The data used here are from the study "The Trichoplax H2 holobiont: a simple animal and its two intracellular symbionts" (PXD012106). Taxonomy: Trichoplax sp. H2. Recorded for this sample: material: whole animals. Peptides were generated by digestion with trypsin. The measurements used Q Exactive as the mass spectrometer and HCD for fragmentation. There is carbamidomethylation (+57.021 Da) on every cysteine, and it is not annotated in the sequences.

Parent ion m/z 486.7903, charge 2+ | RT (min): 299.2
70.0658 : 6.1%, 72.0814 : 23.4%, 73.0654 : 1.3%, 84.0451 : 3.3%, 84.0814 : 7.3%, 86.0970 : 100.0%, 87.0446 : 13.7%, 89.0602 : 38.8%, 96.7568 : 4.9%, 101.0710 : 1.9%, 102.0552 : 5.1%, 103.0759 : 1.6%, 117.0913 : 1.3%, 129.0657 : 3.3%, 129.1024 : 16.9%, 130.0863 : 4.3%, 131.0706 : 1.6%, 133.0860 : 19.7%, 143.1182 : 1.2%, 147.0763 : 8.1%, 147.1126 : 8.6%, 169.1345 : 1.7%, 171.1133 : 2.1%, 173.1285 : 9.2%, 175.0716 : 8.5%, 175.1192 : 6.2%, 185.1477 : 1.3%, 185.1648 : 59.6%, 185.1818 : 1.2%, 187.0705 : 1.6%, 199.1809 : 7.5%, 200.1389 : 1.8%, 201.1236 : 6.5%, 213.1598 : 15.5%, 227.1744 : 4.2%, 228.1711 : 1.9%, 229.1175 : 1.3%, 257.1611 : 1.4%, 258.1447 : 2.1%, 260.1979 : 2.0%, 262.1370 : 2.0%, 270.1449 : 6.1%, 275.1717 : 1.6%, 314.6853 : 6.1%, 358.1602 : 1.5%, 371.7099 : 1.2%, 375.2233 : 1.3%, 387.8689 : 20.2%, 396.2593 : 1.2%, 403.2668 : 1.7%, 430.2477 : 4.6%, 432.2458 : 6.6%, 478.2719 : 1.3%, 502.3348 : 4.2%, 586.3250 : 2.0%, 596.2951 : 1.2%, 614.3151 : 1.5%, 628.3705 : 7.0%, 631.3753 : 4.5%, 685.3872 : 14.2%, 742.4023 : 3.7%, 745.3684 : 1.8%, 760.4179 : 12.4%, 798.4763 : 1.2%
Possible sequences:
1. LVEEVKQK [near certain]
Modified residues: none | Molecular formula: C43H77N11O14 | Error: +0.9 ppm | Intensity explained: 57% | Cleavages seen: 7 of 7 | Protein: 10-formyltetrahydrofolate dehydrogenase (TRIADDRAFT_37496, B3RUH8)
Fragment ions: 147.1126 y1, 275.1717 y2, 403.2668 y3, 502.3348 y4, 631.3753 y5, 760.4179 y6, 430.2477 y7^2, 213.1598 b2, 129.1024 y1-H2O, 130.0863 y1-NH3, 257.1611 y2-H2O, 258.1447 y2-NH3, 742.4023 y6-H2O, 371.7099 y6-H2O^2, 185.1648 a2, 478.2719 precursor-NH3^2, 201.1236 internal VE-CO, 228.1711 internal VK, 229.1175 internal VE, 358.1602 internal VEE, 72.0814 immonium V, 84.0451 immonium E-H2O, 84.0814 immonium K-NH3, 86.0970 immonium L/I, 101.0710 immonium Q, 102.0552 immonium E